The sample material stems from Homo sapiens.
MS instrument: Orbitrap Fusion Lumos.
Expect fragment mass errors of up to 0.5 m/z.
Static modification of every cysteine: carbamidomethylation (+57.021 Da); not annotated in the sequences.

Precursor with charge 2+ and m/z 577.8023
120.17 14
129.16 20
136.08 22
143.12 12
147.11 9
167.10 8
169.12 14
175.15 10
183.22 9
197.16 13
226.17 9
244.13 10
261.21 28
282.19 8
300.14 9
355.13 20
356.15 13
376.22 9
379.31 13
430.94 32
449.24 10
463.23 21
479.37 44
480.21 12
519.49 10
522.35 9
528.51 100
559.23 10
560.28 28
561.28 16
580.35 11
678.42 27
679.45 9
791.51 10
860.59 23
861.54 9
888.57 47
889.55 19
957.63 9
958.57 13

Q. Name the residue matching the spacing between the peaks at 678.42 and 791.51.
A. It works out to 113.09, which fits leucine or isoleucine (L/I) (residue mass 113.08).

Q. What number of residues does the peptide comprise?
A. The peptide is 10 residues long.

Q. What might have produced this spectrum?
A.
- VPS[Phospho]LVGSFIR, 0.99

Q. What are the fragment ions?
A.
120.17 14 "Imm-F"
129.16 20 "none"
136.08 22 "none"
143.12 12 "none"
147.11 9 "none"
167.10 8 "none"
169.12 14 "a2"
175.15 10 "y1"
183.22 9 "none"
197.16 13 "b2"
226.17 9 "none"
244.13 10 "none"
261.21 28 "none"
282.19 8 "none"
300.14 9 "none"
355.13 20 "none"
356.15 13 "none"
376.22 9 "none"
379.31 13 "b4-98"
430.94 32 "y8-98^2+"
449.24 10 "a4"
463.23 21 "none"
479.37 44 "y9-98^2+"
480.21 12 "none"
519.49 10 "none"
522.35 9 "y4"
528.51 100 "none"
559.23 10 "none"
560.28 28 "none"
561.28 16 "none"
580.35 11 "none"
678.42 27 "y6"
679.45 9 "y6 isotope"
791.51 10 "y7"
860.59 23 "y8-98"
861.54 9 "y8-98 isotope"
888.57 47 "none"
889.55 19 "none"
957.63 9 "y9-98"
958.57 13 "y8"